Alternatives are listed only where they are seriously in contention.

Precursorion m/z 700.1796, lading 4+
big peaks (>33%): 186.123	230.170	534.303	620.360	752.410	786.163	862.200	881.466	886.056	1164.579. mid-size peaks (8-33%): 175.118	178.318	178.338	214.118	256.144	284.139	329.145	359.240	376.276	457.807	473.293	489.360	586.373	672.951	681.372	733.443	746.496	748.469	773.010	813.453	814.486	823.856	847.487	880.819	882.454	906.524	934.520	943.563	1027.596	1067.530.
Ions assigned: y12^2 at 886.056, y17^3 at 862.200, cleaved tag at 230.170, a2 at 186.123, y15^3 at 786.163, y5 at 746.496, y14^3 at 748.469, y1 at 376.276, b3 at 329.145, y10^2 at 773.010, y13^2 at 943.563, b2 at 214.118, y2 at 489.360, b7 at 1027.596, internal LK(+229.16)D at 586.373, y16^3 at 823.856, y8^2 at 672.951
Likeliest peptide: NVDILK(+229.16)DPETVK(+229.16)QLGSILK(+229.16)
Confidence: 0.99
Mods: a TMT 6/10/11-plex tag on K6, a TMT 6/10/11-plex tag on K12 and a TMT 6/10/11-plex tag on K19
Molecular formula: C118[13C]12H224N27[15N]3O36
Precursor error: -1.4 ppm
From protein: Exportin-1 (XPO1, O14980)
Position in protein: 675-693
Taxon: Homo sapiens
Precursor neutral mass: 2796.689 Da

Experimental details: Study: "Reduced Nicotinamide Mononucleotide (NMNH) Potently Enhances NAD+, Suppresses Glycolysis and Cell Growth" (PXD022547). The sample was prepared from Homo sapiens. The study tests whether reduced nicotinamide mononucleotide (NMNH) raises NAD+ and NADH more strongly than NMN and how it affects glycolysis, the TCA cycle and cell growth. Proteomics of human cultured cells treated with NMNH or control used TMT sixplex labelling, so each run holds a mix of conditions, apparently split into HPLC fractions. Recorded for this sample: material: cultured cells. Enzyme used for proteolysis: trypsin. Fragmentation by HCD; spectra measured on Orbitrap Fusion Lumos.